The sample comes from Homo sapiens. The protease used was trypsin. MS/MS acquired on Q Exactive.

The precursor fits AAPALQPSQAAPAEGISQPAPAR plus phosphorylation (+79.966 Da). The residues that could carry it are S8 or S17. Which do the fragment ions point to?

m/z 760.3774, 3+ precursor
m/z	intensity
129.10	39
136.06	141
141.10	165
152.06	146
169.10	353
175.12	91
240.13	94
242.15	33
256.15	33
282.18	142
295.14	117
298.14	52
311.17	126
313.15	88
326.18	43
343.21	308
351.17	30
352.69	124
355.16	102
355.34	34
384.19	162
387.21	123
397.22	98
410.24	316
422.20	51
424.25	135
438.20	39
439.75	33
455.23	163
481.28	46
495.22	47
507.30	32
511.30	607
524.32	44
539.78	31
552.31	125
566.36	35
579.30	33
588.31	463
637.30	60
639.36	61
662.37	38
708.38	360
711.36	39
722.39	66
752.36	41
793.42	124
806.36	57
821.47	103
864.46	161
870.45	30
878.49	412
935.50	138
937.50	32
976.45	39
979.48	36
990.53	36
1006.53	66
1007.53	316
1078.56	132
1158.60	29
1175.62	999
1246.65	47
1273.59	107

When tested against b9 at 864.46, b10 at 935.50 and y12 at 1273.59, the placement at S17 holds and the placement at S8 does not. It is on S17, making the peptide AAPALQPSQAAPAEGIS(ph)QPAPAR.

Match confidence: 0.99
Assignments: 141.10 = int. AP-CO, 169.10 = int. AP, 175.12 = y1, 240.13 = b3, 242.15 = int. LQ, 256.15 = y5 2+, 282.18 = int. PAL, 295.14 = int. QPS-H2O, 298.14 = int. PAE, 311.17 = b4, 313.15 = int. QPS, 326.18 = y3-NH3, 343.21 = y3, 355.16 = int. PAEG, 384.19 = int. PSQA, 397.22 = y4-NH3, 410.24 = int. PALQ, 424.25 = b5, 439.75 = y9-H3PO4 2+, 455.23 = int. PSQAA, 511.30 = y5, 524.32 = a6, 539.78 = y11-H3PO4 2+, 552.31 = b6, 588.31 = y12-H3PO4 2+, 637.30 = y12 2+, 639.36 = y6, 708.38 = y7-H3PO4, 806.36 = y7, 821.47 = y8-H3PO4, 864.46 = b9, 878.49 = y9-H3PO4, 935.50 = b10, 976.45 = y9, 1006.53 = b11, 1007.53 = y10-H3PO4, 1078.56 = y11-H3PO4, 1175.62 = y12-H3PO4, 1246.65 = y13-H3PO4, 1273.59 = y12